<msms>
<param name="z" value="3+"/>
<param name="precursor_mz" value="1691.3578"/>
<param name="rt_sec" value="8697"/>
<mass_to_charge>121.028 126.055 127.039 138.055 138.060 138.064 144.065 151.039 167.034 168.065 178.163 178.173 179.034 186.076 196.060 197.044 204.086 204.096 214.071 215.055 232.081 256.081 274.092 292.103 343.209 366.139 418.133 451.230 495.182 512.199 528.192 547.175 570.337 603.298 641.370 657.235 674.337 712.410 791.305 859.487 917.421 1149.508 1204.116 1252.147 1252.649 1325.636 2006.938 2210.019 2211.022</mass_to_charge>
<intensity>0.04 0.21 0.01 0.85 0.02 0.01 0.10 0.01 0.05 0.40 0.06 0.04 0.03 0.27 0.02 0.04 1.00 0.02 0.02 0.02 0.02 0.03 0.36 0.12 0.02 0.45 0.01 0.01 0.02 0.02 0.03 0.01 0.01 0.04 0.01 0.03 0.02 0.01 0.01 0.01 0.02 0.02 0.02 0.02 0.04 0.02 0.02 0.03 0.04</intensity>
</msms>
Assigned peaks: 603.298 [y5]; 674.337 [y6 +A]; 917.421 [y8 +NE]; 1149.508 [y10 +TM]; 138.055 [ox HexNAc fragment]; 144.065 [ox HexNAc fragment]; 168.065 [ox HexNAc-2H2O]; 186.076 [ox HexNAc-H2O]; 204.086 [ox HexNAc]; 274.092 [ox NeuAc-H2O]; 292.103 [ox NeuAc]; 366.139 [ox HexHexNAc]; 512.199 [ox HexHexNAcFuc]; 528.192 [ox Hex2HexNAc]; 657.235 [ox HexHexNAcNeuAc]; 2006.938 [Y0]; 2210.019 [Y1]; 2211.022 [Y1 isotope]
Best hit: AVISMLNETMNEAPEETK carrying about 3065 Da of N-glycan of unsettled composition 0.90
Observed mass: 5071.052 Da

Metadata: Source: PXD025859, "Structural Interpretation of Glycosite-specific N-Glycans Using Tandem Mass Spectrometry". Sample details: organism: Mus musculus; material: brain; treatment: untreated; extract: C18 desalting, MAX then HILIC glycopeptide enrichment. Proteolysis: trypsin. MS instrument: Orbitrap Fusion Lumos | fragmentation: HCD.